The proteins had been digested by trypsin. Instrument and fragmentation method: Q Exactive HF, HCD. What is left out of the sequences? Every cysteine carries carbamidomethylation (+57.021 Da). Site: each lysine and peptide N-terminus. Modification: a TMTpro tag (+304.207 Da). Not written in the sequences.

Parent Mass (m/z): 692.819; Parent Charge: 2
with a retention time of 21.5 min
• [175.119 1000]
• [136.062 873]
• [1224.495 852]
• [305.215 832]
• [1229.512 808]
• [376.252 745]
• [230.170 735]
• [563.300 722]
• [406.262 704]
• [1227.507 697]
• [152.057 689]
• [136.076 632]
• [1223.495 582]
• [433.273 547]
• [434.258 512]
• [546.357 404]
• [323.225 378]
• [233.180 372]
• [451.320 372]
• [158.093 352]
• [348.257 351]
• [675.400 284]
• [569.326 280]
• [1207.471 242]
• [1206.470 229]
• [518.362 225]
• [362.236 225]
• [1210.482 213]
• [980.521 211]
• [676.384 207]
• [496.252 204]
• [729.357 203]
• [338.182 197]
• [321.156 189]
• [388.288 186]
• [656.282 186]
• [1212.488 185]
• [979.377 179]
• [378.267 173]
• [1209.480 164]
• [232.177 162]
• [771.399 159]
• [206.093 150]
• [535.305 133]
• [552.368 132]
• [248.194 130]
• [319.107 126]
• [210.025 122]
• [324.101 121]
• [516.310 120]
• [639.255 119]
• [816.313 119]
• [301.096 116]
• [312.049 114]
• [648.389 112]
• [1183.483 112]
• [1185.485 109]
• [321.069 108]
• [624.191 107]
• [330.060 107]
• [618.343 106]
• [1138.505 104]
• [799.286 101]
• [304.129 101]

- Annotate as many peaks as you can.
  175.119 -> y_1+, 338.182 -> y_2+, 496.252 -> y_4+, 656.282 -> y_5+, 816.313 -> y_6+, 979.377 -> y_7+, 406.262 -> b_1+, 569.326 -> b_2+, 729.357 -> b_3+, 158.093 -> y_1-NH3+, 321.156 -> y_2-NH3+, 639.255 -> y_5-NH3+, 799.286 -> y_6-NH3+, 378.267 -> a_1+, 301.096 -> int CGT-H2O, 319.107 -> int CGT, 136.076 -> imm(Y), 305.215 -> cleaved tag

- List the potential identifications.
  TYCCGTYR, probability 99%

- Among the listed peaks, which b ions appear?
  b1, b2 and b3.

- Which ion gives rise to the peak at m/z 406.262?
  Peak at m/z 406.262, assigned b_1+: the first residue (T), charge 1+.

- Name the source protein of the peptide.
  Lysine-specific demethylase 9 (Rsbn1, Q80T69), residues 463 to 470.

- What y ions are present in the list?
  y1, y2, y4, y5, y6 and y7.